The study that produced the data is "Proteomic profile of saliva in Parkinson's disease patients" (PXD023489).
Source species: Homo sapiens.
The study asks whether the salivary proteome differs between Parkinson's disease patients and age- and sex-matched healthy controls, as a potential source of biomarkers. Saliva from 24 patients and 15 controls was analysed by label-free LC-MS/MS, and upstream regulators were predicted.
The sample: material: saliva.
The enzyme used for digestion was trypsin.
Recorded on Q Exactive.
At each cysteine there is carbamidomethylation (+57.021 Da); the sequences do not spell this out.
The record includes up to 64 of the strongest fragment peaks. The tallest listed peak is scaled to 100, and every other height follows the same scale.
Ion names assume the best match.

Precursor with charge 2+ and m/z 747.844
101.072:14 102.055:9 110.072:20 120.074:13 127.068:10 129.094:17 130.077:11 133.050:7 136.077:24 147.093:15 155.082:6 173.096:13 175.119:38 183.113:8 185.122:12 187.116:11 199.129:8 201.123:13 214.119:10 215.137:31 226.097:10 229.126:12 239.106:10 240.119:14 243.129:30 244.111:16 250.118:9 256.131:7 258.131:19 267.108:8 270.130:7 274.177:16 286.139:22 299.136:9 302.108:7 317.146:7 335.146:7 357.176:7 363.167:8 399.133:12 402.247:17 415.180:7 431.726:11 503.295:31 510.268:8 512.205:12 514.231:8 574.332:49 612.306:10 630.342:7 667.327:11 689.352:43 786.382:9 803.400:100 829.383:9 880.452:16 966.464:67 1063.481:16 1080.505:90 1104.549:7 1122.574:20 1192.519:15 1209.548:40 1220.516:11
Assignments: 101.072 (imm(Q)); 102.055 (imm(E)); 136.077 (imm(Y)); 175.119 (y1); 286.139 (b3); 357.176 (int IEN); 402.247 (y3); 415.180 (b4); 503.295 (y4); 512.205 (b5-NH3); 574.332 (y5); 689.352 (y6); 786.382 (y7-NH3); 803.400 (y7); 966.464 (y8); 1063.481 (y9-NH3); 1080.505 (y9); 1192.519 (y10-NH3); 1209.548 (y10)
Peptide call: GDIENYNDATQVR
Conf.: almost certain, 99%
Next best: -
Calculated monoisotopic mass: 1493.6746 Da | Matched intensity: 54% | Cleavages seen: 9 of 12 | Precursor neutral mass: 1493.673 Da | Termini: one end was not made by the enzyme